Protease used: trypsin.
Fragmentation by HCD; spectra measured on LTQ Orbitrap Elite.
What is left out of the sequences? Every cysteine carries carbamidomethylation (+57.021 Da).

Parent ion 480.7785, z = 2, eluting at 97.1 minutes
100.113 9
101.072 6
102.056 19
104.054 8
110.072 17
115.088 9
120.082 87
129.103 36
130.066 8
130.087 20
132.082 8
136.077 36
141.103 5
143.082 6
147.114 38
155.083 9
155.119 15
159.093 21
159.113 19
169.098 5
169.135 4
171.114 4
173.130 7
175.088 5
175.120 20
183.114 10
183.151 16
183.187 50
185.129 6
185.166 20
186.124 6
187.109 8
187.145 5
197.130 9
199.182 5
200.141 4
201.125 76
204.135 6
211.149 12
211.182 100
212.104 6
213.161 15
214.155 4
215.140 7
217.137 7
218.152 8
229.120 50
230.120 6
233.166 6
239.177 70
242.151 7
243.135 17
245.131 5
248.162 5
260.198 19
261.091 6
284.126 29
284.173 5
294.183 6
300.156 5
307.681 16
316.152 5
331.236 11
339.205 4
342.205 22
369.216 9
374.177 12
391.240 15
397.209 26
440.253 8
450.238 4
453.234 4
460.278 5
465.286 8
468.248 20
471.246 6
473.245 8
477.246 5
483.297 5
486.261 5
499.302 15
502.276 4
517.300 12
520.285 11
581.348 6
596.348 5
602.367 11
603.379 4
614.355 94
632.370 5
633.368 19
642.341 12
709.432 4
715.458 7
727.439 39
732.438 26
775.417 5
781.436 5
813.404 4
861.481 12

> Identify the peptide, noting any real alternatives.
VEVLEMLK (confident)

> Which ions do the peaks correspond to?
a2 201.125; b2 229.120; y1 147.114; y1-H2O 129.103; y6 732.438; y1-NH3 130.087; immonium E 102.056; y5 633.368; y2 260.198; y3 391.240; y7 861.481; y4 520.285; immonium M 104.054; y4-H2O 502.276